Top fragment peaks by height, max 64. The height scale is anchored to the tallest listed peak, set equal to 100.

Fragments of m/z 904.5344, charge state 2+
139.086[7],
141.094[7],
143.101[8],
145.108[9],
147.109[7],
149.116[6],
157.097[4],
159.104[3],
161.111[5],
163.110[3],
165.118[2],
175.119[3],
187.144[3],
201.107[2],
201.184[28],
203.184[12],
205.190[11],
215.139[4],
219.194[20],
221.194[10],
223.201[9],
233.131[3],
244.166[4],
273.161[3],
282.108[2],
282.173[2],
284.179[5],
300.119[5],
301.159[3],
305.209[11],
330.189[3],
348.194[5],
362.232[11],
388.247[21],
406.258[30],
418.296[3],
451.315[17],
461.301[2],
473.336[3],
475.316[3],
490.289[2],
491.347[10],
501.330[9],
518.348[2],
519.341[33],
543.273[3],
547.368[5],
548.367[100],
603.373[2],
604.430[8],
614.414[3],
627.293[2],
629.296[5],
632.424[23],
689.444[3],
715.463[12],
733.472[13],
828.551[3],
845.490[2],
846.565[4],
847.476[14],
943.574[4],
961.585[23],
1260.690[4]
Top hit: [iTRAQ8plex]-TLLTLDPSDPK[iTRAQ8plex]
Confidence in the match: confident
Elemental formula: C67[13C]14H138N18[15N]2O25 | Calculated mass: 1807.0552 Da | Explained intensity: 56% | Backbone bonds with an ion: 7 of 10 | Organism: Phaeodactylum tricornutum | Observed mass: 1807.054 Da
Labelled peaks:
* 187.144 = internal-LT-CO
* 215.139 = internal-LT
* 282.108 = internal-DPS-H2O
* 300.119 = internal-DPS
* 305.209 = intact tag
* 406.258 = b1
* 451.315 = y1
* 491.347 = a2
* 501.330 = b2-H2O
* 519.341 = b2
* 548.367 = y2
* 604.430 = a3
* 614.414 = b3-H2O
* 632.424 = b3
* 715.463 = b4-H2O
* 733.472 = b4
* 828.551 = b5-H2O
* 847.476 = y5
* 943.574 = b6-H2O
* 961.585 = b6
* 1260.690 = b9

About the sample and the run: The sample was taken from Phaeodactylum tricornutum. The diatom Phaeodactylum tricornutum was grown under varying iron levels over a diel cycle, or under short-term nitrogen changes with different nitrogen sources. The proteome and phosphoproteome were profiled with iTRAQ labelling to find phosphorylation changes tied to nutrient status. The sample: material: cells. Digestion of the proteins employed trypsin. Tandem mass spectra were obtained on LTQ Orbitrap Velos.